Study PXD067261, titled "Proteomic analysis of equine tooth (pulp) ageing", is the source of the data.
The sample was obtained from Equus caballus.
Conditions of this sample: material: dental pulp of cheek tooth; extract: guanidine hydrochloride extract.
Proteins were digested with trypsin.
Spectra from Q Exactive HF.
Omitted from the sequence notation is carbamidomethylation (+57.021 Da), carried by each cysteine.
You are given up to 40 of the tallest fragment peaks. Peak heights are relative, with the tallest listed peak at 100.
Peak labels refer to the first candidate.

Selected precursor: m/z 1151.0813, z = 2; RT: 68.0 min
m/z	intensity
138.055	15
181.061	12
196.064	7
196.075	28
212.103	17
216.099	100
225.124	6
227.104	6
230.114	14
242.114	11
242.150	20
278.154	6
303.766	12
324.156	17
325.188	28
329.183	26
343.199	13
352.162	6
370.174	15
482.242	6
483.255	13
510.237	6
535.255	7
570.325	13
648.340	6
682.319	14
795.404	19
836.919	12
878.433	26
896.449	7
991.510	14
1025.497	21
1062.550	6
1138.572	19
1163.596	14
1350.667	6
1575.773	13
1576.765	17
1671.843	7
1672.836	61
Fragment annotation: 278.154 (y2 +MK), 535.255 (y4 +Q(+0.98)Q), 648.340 (y5 +I), 878.433 (y7 +TE), 991.510 (y8 +L), 1062.550 (y9 +A), 1163.596 (y10 +T), 1575.773 (y13 +PEW), 1672.836 (y14 +P), 836.919 (y14^2), 216.099 (b2 +SQ), 329.183 (b3 +L), 1138.572 (b10), 212.103 (internal QT-H2O), 227.104 (internal PE), 230.114 (internal QT), 242.150 (internal QL), 324.156 (internal PPE), 325.188 (internal LQT-H2O), 343.199 (internal LQT), 510.237 (internal PPEW), 682.319 (internal PPEWTA), 1576.765 (y13 iso1)
Best match: SQLQTAPPEWTALTEIQ(+0.98)QMK (50%); alternatively SQLQTAPPEWTALTEIQQ(+0.98)MK (45%)
The peaks do not settle the modification site.
Precursor neutral mass: 2300.148 Da